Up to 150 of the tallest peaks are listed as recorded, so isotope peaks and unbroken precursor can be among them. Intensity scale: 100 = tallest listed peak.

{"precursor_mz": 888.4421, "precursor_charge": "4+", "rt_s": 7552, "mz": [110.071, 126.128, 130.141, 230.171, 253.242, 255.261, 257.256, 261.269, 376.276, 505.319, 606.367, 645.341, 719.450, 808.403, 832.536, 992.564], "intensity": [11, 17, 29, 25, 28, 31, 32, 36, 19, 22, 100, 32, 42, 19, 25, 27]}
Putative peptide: (tmt)-DNSVYSTSFHDK(tmt)EM(ox)PC(cam)SVC(cam)LITEK(tmt) [very likely]
Elemental formula: C144[13C]12H247N34[15N]3O50S3
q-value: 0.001
Measured neutral mass: 3549.739 Da
Annotation:
mz,ion
110.071,H immonium
126.128,reporter ion
130.141,reporter ion
230.171,intact tag
376.276,y1
505.319,y2
606.367,y3
645.341,b4
719.450,y4
808.403,b5
832.536,y5
992.564,y6

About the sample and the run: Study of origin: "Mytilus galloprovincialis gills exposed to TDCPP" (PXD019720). Sample: Mytilus galloprovincialis. Sample conditions: run type: fraction series; material: gills; mixed conditions: control, solvent control (acetone) and TDCPP 10 µg/L at 7 and 28 days; extract: high pH reversed-phase peptide fraction; fraction: fraction 7. Digestion protease: trypsin. Acquisition was done on LTQ Orbitrap Elite.